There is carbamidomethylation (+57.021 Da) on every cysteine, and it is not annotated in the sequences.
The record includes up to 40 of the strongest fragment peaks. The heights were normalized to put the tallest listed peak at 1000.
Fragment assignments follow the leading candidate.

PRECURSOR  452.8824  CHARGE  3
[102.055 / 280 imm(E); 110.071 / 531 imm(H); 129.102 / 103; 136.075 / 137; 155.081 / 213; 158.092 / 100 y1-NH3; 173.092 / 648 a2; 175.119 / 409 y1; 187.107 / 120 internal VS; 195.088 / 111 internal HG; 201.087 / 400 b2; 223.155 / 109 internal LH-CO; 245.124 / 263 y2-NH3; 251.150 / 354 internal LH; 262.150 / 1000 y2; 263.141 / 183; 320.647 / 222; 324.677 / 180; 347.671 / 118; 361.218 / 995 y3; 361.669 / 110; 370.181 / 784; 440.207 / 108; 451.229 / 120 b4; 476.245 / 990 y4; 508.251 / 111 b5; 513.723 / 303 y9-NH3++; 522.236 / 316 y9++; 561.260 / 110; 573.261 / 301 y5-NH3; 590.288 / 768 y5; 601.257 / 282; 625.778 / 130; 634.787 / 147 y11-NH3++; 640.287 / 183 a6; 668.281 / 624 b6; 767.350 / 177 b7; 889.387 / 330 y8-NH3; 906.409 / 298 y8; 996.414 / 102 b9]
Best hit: AELHGCVNDVSR
Probability: 0.99
Precursor error: +0.1 ppm; Share of listed intensity explained: 79%; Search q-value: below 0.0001; Neutral mass: 1355.625 Da; Residues whose order the peaks leave open: A1-E2

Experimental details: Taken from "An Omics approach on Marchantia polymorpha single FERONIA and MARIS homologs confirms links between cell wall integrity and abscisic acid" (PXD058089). Sample origin: Marchantia polymorpha. The protease used was trypsin. Peptides were fragmented with HCD and the spectra were recorded on Q Exactive Plus.